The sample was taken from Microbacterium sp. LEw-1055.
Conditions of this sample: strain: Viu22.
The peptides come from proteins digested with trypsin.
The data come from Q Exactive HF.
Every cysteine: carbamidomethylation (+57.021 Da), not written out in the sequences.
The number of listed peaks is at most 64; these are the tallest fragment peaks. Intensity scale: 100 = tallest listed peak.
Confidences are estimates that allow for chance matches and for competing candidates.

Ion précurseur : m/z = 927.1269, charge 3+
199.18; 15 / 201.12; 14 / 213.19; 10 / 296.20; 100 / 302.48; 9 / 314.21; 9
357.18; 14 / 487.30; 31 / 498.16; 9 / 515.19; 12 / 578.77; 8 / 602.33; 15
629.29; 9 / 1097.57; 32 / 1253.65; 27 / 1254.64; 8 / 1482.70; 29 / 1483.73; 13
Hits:
- VTLIGADPDGMNINDGVGSTHLDQLAR (fairly high, 90%)
Monoisotopic mass: 2778.3607 Da; Explained intensity: 78%; Backbone bonds with an ion: 7 of 26; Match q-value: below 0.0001; Order not shown by the fragments: V1-T2, I4-I13, N14-D15, G16-V17, G18-L22, Q24-R27
Peak annotations:
201.12,b2
296.20,b3-H2O
314.21,b3
357.18,int(LDQ)
487.30,y4
515.19,int(PDGMN)
602.33,y5
1097.57,y10
1253.65,y12
1482.70,y14